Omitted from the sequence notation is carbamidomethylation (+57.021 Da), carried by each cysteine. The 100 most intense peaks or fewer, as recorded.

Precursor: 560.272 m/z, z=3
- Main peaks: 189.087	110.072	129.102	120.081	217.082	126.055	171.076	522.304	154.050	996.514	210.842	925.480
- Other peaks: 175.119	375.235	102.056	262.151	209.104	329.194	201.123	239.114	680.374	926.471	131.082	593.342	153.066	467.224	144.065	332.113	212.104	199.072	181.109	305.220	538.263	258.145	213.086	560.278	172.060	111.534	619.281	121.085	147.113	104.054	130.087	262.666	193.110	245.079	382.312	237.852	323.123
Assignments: 175.119 (y1), 262.151 (y2), 375.235 (y3), 522.304 (y4), 593.342 (y5), 680.374 (y6), 925.480 (y9), 996.514 (y10), 217.082 (b2), 332.113 (b3), 199.072 (b2-H2O), 189.087 (a2), 560.278 (parent^3+), 181.109 (HA-CO internal), 201.123 (LS internal), 209.104 (HA internal), 239.114 (TH internal), 245.079 (ED internal), 467.224 (DLTH internal), 102.056 (imm(E)), 110.072 (imm(H)), 120.081 (imm(F)), 121.085 (imm(F) M+1)
Putative peptide: SEDLTHAGSTSAFLSR (prob. 99%)
Formula: C70H111N21O27
Calculated mass: 1677.7958 Da
Explained intensity: 61%
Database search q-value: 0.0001
Protein: Anti-sigma factor (rseA, Q0K8M6)
Position in protein: 59-74
Taxon: Cupriavidus necator
Precursor neutral mass: 1677.794 Da
Order not shown by the fragments: S1-E2, L4-H6, G8-T10

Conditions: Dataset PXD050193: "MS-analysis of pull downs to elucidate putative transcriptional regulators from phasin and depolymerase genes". The sample comes from Cupriavidus necator H16. Recorded for this sample: strain: Re2058/pCB113 (derived from H16); material: promoter pull-down eluate from crude protein extract; medium: mineral salts medium with canola oil and urea; treatment: promoter DNA pull-down. Digestion: trypsin. Spectra were acquired on Q Exactive HF. These are deconvoluted peaks, so an ion of higher charge, the precursor included, can appear at its 1+ m/z.